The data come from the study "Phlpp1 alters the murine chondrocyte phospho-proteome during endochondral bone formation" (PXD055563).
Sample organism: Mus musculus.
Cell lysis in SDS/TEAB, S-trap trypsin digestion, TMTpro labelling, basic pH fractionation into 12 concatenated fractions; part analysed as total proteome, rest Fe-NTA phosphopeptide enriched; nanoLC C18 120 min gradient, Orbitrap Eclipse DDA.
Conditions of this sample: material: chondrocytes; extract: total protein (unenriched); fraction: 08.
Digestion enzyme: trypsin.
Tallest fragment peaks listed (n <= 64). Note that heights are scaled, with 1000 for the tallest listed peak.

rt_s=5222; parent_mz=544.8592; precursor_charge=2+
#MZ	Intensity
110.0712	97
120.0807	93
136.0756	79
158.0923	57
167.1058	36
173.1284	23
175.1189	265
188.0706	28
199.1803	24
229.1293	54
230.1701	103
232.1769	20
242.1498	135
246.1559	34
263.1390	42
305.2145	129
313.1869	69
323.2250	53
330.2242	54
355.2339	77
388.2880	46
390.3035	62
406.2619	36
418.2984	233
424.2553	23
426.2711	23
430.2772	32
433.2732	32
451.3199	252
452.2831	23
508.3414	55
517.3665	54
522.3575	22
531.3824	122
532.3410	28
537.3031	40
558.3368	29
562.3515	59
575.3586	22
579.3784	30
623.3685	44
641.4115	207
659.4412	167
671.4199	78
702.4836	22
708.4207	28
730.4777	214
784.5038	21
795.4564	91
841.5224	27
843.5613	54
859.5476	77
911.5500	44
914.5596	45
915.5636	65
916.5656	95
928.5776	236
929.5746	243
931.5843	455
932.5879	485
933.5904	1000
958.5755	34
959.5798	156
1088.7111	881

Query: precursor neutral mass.
Subtract 1.00728 from the m/z and multiply the result by 2: 1087.704 Da.

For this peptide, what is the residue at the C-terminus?
R (arginine).

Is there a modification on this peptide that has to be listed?
Yes, it carries a TMTpro tag on the N-terminus.

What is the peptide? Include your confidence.
[+304.2071]-LLQAIAR
Match probability: 85%
Could also be: [+304.2071]-LLQALAR [10%]
I/L variants: identical fragment masses.

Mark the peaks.
y1-NH3 at 158.09, y1 at 175.12, y2-NH3 at 229.13, y2 at 246.16, whole tag at 305.21, a1 at 390.30, b1 at 418.30, y4 at 430.28, b2 at 531.38, y5 at 558.34, b3 at 659.44, y6 at 671.42, a4 at 702.48, b4 at 730.48, b5 at 843.56, prec at 1088.71